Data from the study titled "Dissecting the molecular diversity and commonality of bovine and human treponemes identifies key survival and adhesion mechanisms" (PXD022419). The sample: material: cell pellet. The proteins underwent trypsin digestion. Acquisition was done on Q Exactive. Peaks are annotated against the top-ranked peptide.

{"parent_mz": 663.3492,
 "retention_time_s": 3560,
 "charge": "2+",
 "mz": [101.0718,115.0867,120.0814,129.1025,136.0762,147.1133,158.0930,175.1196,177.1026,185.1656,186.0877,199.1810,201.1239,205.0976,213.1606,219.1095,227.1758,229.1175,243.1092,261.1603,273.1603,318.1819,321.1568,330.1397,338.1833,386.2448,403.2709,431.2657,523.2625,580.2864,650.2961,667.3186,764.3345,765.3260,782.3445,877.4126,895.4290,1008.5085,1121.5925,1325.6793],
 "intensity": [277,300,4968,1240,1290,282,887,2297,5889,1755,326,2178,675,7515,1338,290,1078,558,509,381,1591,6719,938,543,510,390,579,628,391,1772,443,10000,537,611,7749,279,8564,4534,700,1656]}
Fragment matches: 101.0718 is immonium Q | 120.0814 is immonium F | 136.0762 is immonium Y | 158.0930 is y1-NH3 | 175.1196 is y1 | 177.1026 is a2 | 186.0877 is int. GQ | 199.1810 is int. LL-CO | 201.1239 is int. LD-CO | 205.0976 is b2 | 227.1758 is int. LL | 229.1175 is int. LD | 243.1092 is int. GGQ | 261.1603 is int. FL | 318.1819 is b3 | 321.1568 is y2-NH3 | 330.1397 is int. SGGQ | 338.1833 is y2 | 403.2709 is a4 | 431.2657 is b4 | 523.2625 is y4 | 580.2864 is y5 | 650.2961 is y6-NH3 | 667.3186 is y6 | 764.3345 is y7-H2O | 782.3445 is y7 | 877.4126 is y8-H2O | 895.4290 is y8 | 1008.5085 is y9 | 1121.5925 is y10 | 1325.6793 is precursor
Hits:
  GFLLLDSGGQYR	0.99
Chemical formula: C60H92N16O18
Mass error: +4.7 ppm
Intensity explained: 91%
Cleavages seen: 9 of 11